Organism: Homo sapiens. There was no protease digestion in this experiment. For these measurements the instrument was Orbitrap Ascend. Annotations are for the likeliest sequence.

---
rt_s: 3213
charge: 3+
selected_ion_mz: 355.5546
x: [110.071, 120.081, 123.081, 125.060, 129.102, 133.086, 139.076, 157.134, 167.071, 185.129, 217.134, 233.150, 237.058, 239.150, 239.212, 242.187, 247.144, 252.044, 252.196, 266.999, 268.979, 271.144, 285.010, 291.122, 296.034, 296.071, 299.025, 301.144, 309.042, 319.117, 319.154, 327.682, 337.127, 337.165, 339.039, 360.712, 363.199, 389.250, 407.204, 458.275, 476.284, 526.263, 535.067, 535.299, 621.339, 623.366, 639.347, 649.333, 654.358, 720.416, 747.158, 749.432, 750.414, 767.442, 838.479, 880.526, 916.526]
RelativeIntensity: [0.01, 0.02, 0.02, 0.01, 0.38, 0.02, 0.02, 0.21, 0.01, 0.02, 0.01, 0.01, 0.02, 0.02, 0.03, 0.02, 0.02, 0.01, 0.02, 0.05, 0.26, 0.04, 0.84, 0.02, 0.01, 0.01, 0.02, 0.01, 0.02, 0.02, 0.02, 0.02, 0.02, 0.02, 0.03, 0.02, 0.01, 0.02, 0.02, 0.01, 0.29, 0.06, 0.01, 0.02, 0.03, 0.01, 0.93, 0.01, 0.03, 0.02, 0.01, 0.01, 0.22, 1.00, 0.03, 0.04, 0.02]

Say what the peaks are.
767.442 (y6+) | 639.347 (y5+) | 476.284 (y4+) | 750.414 (y6-NH3+) | 157.134 (a2+) | 880.526 (y7+) | 621.339 (y5-H2O+) | 916.526 (b8-NH3+) | 185.129 (b2+) | 242.187 (int. IK) | 407.204 (int. YSR) | 389.250 (y3+) | 535.299 (int. KYSR) | 458.275 (y4-H2O+) | 233.150 (y2+) | 749.432 (y6-H2O+)

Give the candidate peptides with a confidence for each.
IAIKYSRTL, very strong, 99%